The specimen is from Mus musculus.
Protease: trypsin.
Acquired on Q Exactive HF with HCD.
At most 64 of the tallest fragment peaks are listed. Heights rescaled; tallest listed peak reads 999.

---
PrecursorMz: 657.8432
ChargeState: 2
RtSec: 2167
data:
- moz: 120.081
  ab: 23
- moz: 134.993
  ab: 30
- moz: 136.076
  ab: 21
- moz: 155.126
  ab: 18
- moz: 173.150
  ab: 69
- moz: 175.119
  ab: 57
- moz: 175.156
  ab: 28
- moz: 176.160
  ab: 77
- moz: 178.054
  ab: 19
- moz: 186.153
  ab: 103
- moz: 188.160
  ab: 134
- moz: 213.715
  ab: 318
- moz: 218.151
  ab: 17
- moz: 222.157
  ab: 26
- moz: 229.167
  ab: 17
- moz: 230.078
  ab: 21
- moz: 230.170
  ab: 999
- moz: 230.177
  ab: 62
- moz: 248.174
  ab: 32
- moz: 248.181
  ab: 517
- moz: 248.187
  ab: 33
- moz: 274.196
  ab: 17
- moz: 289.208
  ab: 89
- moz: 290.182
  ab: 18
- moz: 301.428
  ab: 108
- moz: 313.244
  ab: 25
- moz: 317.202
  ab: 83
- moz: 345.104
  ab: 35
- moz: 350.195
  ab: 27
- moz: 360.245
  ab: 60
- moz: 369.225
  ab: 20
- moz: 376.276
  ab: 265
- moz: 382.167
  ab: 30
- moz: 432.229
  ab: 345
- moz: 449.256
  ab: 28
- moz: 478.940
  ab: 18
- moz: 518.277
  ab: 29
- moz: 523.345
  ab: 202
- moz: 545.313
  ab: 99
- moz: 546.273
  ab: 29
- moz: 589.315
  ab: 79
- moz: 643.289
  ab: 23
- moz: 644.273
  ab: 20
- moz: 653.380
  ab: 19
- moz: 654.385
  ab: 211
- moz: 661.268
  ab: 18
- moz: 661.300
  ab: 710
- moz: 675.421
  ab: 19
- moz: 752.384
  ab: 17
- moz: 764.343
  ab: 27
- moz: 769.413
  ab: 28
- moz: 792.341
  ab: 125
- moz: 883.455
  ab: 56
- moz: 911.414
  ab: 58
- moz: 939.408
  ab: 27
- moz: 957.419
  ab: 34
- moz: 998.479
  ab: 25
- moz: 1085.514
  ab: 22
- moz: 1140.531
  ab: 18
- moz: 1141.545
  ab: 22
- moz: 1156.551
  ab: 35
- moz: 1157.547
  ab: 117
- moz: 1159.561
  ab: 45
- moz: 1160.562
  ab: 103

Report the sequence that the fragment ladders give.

The precursor sits at m/z 657.8432 with charge 2+, so the neutral mass is 1313.672 Da.

y series, read from the C-terminus, starting from water plus a proton (19.018):
y1 376.276: +357.258 = K(+229.16)
y2 523.345: +147.069 = F
y3 654.385: +131.040 = M
y4 769.413: +115.028 = D
y5 883.455: +114.042 = N
y6 998.479: +115.024 = D
The last y ion falls 316.20 short of MH+, which corresponds to S with the terminal +229.16

Reading from the N-terminal end, the b series starts at a proton (1.007):
b1 317.202: +316.195 = S with the terminal +229.16
b2 432.229: +115.027 = D
b3 546.273: +114.044 = N
b4 661.300: +115.027 = D
b5 792.341: +131.041 = M
b6 939.408: +147.067 = F
From the last b ion to the whole peptide (MH+, less water): 357.26 = K(+229.16)

The peptide comes out as (+229.16)-SDNDMFK(+229.16), calculated mass 1313.669 Da.

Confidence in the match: 99%
Interpreted peaks:
tag ion 230.17
b4 661.30
b2 432.23
y1 376.28
y3 654.39
y2 523.35
b5 792.34
a1 289.21
b1 317.20
a6 911.41
y5 883.46
internal-DND 345.10
b3 546.27
a3 518.28
y4 769.41
b6 939.41
a5 764.34
y6 998.48
F immonium 120.08
b4-18 643.29
b4-17 644.27
y4-17 752.38